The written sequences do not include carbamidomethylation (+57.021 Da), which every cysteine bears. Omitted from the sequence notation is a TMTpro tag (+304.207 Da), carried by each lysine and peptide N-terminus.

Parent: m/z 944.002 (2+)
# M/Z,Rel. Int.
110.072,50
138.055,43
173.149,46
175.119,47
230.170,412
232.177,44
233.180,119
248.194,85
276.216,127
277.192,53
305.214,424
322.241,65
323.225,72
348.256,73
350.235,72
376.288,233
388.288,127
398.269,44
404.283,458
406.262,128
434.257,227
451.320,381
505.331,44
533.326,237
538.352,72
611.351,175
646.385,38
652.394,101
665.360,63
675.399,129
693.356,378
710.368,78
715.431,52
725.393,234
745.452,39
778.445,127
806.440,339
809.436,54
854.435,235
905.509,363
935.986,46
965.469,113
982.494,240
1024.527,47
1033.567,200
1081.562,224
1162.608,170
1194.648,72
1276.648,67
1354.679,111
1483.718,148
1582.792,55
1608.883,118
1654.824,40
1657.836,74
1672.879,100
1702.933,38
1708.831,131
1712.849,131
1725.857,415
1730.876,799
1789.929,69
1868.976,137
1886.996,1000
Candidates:
* VECIVQENCK - confident
Molecular formula: C67[13C]14H137N17[15N]4O25S2; Calculated mass: 1885.9887 Da; Cleavages seen: 9 of 9; Protein: Regucalcin (RGN, A0A9F5MWN4); Measured neutral mass: 1885.989 Da; Order taken from the database: none
Fragment matches:
cleaved tag 305.214
a1 376.288
b1 404.283
y1 451.320
a2 505.331
b2 533.326
y2 611.351
a3 665.360
b3 693.356
y3 725.393
a4 778.445
b4 806.440
y4 854.435
b5 905.509
y5-NH3 965.469
y5 982.494
b6 1033.567
y6 1081.562
b7 1162.608
y7 1194.648
b8 1276.648
y8 1354.679
y9 1483.718
parent 1886.996

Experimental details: Derived from Python bivittatus. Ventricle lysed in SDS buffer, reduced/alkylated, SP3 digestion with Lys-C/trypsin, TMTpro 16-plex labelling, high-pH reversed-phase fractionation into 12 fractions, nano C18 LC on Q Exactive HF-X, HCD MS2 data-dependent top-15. The sample: material: heart ventricle tissue; mixed: pooled feeding timepoints (TMT multiplex). Proteins were cut into peptides with trypsin. Data were collected on Q Exactive HF-X. Multiply charged fragments may be listed at their singly charged m/z, since the data were charge-deconvoluted.